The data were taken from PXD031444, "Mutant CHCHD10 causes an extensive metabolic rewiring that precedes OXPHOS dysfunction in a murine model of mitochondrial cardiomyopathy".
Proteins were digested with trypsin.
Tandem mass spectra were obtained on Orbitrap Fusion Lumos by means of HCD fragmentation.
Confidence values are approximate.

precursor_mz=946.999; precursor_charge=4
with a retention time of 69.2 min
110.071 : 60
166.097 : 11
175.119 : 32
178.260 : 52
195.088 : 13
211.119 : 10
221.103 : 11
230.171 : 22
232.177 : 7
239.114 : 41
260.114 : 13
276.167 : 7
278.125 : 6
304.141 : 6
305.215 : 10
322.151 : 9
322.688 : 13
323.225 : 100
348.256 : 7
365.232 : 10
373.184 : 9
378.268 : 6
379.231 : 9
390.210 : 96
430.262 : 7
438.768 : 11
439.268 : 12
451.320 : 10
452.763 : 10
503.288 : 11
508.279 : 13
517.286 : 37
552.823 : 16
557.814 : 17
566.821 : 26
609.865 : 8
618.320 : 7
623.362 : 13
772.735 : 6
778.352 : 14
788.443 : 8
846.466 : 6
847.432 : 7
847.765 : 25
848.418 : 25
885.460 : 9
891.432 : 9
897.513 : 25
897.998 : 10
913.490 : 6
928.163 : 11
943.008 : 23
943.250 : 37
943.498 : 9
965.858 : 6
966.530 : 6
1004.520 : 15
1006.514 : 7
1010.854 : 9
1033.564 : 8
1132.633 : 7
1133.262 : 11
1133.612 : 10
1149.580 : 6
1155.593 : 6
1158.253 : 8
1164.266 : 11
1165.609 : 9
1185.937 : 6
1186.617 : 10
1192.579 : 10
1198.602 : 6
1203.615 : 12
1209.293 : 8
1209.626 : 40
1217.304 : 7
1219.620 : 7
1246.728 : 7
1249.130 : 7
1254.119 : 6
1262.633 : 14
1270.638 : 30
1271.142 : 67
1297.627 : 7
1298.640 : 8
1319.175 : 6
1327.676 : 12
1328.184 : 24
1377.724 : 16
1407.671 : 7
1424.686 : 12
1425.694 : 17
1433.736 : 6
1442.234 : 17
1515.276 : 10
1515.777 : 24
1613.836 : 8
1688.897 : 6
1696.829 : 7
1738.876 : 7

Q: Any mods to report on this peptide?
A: Yes. Mods: a TMTpro tag on the N-terminus, a TMTpro tag on K11 and carbamidomethylation on C21.

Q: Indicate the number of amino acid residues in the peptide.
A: The peptide is 26 residues long.

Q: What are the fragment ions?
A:
* 175.119 = y1+
* 276.167 = y2+
* 390.210 = y3+
* 618.320 = y5+
* 778.352 = y6+
* 891.432 = y7+
* 1004.520 = y8+
* 1424.686 = y11+
* 848.418 = y13++
* 1270.638 = y18++
* 847.432 = y18+++
* 322.688 = b3++
* 379.231 = b4++
* 452.763 = b5++
* 1033.564 = b6+
* 517.286 = b6++
* 1132.633 = b7+
* 566.821 = b7++
* 623.362 = b8++
* 373.184 = y3-NH3+
* 508.279 = b6-H2O++
* 557.814 = b7-H2O++
* 110.071 = immonium H
* 305.215 = whole tag
* 1271.142 = y18++ isotope
* 1425.694 = y11+ isotope

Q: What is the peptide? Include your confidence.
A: {"[TMTpro]-HTTIFEVLPEK[TMTpro]ADRDQYELLC[Carbamidomethyl]LDNTR": 0.99}